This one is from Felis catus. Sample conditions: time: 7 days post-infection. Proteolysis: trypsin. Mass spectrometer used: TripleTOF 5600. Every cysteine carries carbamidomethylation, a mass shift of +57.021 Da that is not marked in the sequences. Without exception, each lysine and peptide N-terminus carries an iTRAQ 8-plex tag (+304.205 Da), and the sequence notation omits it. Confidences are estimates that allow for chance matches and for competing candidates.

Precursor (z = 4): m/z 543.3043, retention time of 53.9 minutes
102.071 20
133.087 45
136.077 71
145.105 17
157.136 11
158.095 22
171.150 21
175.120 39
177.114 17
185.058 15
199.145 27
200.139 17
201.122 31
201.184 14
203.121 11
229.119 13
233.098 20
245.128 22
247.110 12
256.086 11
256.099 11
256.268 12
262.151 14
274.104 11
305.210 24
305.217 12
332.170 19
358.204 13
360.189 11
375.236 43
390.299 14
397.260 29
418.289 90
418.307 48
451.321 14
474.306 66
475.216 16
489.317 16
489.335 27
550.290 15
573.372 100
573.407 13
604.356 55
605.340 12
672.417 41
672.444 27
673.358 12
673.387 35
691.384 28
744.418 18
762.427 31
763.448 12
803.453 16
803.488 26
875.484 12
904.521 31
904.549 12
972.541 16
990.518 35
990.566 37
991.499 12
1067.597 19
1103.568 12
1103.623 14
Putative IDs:
  LADSAIDLYTMVVVLSR 99%
Mods: only the fixed ones
Formula: C90[13C]7H164N23[15N]O29S
Monoisotopic mass: 2169.2022 Da
Intensity explained: 60%
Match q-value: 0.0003
Neutral mass: 2169.188 Da
Peak identities: {"136.077": "immonium Y", "158.095": "y_1-17", "171.150": "internal-VV-28", "175.120": "y_1", "199.145": "internal-VV", "201.122": "internal-LS", "229.119": "internal-ID", "245.128": "y_2-17", "262.151": "y_2", "274.104": "internal-ADS", "305.210": "intact tag", "358.204": "y_3-17", "375.236": "y_3", "390.299": "a_1", "418.289": "b_1", "474.306": "y_4", "489.335": "b_2", "573.372": "y_5", "604.356": "b_3", "672.444": "y_6", "673.387": "b_4-18", "691.384": "b_4", "744.418": "b_5-18", "762.427": "b_5", "803.488": "y_7", "904.521": "y_8", "972.541": "b_7-18", "1067.597": "y_9", "1103.623": "b_8"}